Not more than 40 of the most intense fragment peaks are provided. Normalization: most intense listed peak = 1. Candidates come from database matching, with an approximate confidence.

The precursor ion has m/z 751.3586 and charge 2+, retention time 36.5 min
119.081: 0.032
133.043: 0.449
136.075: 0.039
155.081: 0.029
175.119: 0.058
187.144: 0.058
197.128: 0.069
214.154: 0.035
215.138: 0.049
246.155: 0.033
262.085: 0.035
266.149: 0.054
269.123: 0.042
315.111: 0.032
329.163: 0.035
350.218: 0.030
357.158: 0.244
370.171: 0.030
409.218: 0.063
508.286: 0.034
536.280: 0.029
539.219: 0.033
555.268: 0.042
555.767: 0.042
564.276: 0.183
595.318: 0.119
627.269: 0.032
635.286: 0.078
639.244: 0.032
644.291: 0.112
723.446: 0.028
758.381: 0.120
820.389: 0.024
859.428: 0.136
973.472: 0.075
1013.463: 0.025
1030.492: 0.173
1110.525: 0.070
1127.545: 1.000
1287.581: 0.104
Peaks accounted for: 133.043 (immonium C(cam)), 136.075 (immonium Y), 155.081 (int. PG), 175.119 (y1), 187.144 (a2), 197.128 (b2-H2O), 215.138 (b2), 246.155 (y2), 262.085 (int. TC[+57.0215]), 269.123 (int. PGN), 315.111 (int. C[+57.0215]PG), 357.158 (b3-H2O), 370.171 (int. PGNT), 409.218 (y3), 508.286 (y4), 555.268 (y10-H2O++), 555.767 (y10-NH3++), 564.276 (y10++), 595.318 (y5), 635.286 (y11-H2O++), 644.291 (y11++), 758.381 (y6), 859.428 (y7), 973.472 (y8), 1013.463 (y9-NH3), 1030.492 (y9), 1110.525 (y10-NH3), 1127.545 (y10), 1287.581 (y11)
Hits:
* LTC[+57.0215]PGNTYSVYAR (99%)
Chemical formula: C65H100N18O21S | Theoretical neutral mass: 1500.7031 Da | Error: -0.3 ppm | Backbone bonds with an ion: 11 of 12 | From protein: Elastase-1-like (LOC116297737, A0A6P8I2Y9) | Position in protein: 232-244 | Observed mass: 1500.703 Da | Residues whose order the peaks leave open: L1-T2

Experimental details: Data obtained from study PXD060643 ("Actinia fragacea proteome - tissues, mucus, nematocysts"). The specimen is from Actinia fragacea. Recorded for this sample: material: nematocysts; extract: SDT buffer protein extract, trypsin digest. Cleavage enzyme: trypsin. Data were collected on Q Exactive HF.